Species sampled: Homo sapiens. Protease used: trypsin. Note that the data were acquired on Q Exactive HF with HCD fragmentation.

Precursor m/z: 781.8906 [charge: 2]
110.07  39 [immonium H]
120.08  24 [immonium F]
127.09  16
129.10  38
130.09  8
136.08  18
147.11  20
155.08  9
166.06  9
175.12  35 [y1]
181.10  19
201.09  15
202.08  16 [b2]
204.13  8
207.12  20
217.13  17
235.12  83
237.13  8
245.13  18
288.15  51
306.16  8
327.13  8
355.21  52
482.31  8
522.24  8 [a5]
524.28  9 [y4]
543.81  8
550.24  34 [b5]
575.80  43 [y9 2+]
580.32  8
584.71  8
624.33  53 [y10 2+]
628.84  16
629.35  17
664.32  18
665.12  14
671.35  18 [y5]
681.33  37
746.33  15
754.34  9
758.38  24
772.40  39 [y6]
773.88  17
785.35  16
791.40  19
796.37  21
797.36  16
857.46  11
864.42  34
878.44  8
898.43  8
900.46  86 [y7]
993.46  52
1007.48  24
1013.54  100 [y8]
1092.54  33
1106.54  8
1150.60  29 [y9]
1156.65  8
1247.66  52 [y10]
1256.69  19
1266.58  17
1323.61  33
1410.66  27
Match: [Carbamidomethyl]-GSNPHLQTFTFTR [65%] / something else [35%]
Measured neutral mass: 1561.767 Da